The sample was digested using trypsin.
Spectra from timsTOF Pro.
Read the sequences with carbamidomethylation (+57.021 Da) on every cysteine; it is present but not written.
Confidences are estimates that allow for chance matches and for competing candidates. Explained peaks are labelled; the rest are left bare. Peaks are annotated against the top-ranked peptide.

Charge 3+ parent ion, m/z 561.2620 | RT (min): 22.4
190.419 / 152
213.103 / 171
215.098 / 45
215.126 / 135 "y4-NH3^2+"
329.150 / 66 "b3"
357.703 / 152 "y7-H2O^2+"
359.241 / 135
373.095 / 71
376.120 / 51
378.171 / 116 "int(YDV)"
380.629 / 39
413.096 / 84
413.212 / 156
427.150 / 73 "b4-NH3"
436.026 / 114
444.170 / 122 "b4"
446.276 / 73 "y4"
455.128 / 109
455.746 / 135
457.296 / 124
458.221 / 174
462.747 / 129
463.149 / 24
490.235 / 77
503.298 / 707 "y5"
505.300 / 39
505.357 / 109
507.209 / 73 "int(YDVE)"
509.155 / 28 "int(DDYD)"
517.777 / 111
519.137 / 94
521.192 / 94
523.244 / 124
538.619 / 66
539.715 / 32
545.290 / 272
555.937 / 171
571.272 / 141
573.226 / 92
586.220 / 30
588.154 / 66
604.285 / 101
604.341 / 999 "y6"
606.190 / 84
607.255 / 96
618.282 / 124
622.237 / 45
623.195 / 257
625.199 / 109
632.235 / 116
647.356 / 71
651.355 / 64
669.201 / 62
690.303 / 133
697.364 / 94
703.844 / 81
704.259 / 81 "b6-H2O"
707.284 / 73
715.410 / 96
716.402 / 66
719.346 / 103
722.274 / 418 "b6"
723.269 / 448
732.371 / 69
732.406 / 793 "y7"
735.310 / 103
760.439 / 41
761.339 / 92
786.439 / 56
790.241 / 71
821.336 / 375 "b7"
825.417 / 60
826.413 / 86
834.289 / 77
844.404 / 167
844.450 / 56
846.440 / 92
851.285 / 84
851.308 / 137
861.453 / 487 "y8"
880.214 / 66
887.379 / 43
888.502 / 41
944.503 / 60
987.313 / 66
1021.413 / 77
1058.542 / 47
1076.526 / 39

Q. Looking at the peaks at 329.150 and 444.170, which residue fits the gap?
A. The gap equals 115.020 and corresponds to aspartate (D), which has a residue mass of 115.027.

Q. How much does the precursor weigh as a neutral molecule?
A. (m/z − 1.00728) × 3 = 1680.764 Da.

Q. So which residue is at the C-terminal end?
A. Arginine, written R.

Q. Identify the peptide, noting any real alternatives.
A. VNDDYDVEQTGGTIR, high, 99%

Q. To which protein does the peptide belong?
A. Outer membrane protein assembly factor BamA (bamA, Q57CY5), residues 512 to 526.

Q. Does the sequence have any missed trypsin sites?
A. No.

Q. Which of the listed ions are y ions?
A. y4, y5, y6, y7 and y8.